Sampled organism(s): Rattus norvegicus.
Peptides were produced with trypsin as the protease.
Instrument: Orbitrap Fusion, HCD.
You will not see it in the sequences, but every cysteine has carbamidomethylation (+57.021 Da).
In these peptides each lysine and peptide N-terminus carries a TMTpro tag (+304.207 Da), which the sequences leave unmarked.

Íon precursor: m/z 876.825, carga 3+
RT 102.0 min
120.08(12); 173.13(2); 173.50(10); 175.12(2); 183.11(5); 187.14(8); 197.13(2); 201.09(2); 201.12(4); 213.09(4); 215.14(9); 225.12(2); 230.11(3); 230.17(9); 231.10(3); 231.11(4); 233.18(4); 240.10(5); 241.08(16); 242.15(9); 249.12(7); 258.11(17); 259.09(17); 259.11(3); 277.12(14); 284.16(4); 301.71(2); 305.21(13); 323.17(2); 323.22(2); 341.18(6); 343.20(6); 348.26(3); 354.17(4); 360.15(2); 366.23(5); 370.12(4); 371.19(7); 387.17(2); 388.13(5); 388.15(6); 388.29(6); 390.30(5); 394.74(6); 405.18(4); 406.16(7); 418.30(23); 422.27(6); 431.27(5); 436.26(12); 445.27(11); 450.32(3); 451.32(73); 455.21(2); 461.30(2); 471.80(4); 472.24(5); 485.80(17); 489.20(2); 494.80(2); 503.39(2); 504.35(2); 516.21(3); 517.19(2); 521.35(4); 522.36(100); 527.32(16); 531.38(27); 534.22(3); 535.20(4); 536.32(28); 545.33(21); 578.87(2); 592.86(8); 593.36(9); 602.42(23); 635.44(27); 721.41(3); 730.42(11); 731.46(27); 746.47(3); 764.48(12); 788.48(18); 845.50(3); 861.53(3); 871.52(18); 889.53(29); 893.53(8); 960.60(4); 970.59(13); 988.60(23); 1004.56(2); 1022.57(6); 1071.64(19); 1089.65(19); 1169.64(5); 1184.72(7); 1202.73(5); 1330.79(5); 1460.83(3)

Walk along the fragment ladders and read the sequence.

The neutral mass calculated from the precursor m/z 876.825 and charge 3+ is 2627.453 Da.

y series | from C-terminus | start H2O + H+ (19.018):
y1 451.32: +432.30 = K(+304.21)
y2 522.36: +71.04 = A
y3 635.44: +113.08 = L/I
y4 764.48: +129.04 = E
y5 893.53: +129.05 = E
y6 1022.57: +129.04 = E
y7 1169.64: +147.07 = F
Interval from the last y ion to the full peptide (MH+): 1458.82 = an unresolved gap

Here is the b series, read from the N-terminus and starting from a proton (1.007):
b1 418.30: +417.29 = L/I with the terminal +304.21
b2 531.38: +113.08 = L/I
b3 602.42: +71.04 = A
b4 731.46: +129.04 = E
b5 788.48: +57.02 = G
b6 889.53: +101.05 = T
b7 988.60: +99.07 = V
b8 1089.65: +101.05 = T
b9 1202.73: +113.08 = L/I
b10 1330.79: +128.06 = Q

Joining the ladders at b 1330.79 and y 1169.64: 129.04 = E

The peptide that matches is LIAEGTVTLQEFEEEIAK, with a calculated mass of 2627.455 Da. The steps do not tell L from I, so the letters chosen there are not shown by the ladders.

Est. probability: 0.99
Fragment assignments:
451.32 y1 +K
522.36 y2 +A
635.44 y3 +I
764.48 y4 +E
893.53 y5 +E
1022.57 y6 +E
1169.64 y7 +F
418.30 b1 +L
531.38 b2 +I
602.42 b3 +A
731.46 b4 +E
788.48 b5 +G
889.53 b6 +T
988.60 b7 +V
1089.65 b8 +T
1202.73 b9 +L
1330.79 b10 +Q
504.35 y2-H2O
746.47 y4-H2O
1004.56 y6-H2O
871.52 b6-H2O
970.59 b7-H2O
1071.64 b8-H2O
1184.72 b9-H2O
390.30 a1
503.39 a2
861.53 a6
960.60 a7
173.13 int(TV-CO)
183.11 int(TV-H2O)
187.14 int(TL-CO)
197.13 int(TL-H2O)
201.09 int(AE)
201.12 int(TV)
215.14 int(TL)
230.11 int(QE-CO)
231.10 int(EE-CO)
240.10 int(QE-H2O)
241.08 int(EE-H2O)
242.15 int(LQ)
249.12 int(EF-CO)
258.11 int(QE)
259.09 int(EE)
259.11 int(EF-H2O)
277.12 int(EF)
343.20 int(TLQ)
370.12 int(EEE-H2O)
371.19 int(LQE)
387.17 int(QEF-H2O)
388.13 int(EEE)
388.15 int(EFE-H2O)
405.18 int(QEF)
406.16 int(EFE)
472.24 int(TLQE)
534.22 int(QEFE)
535.20 int(EFEE)
120.08 F immonium
305.21 tag ion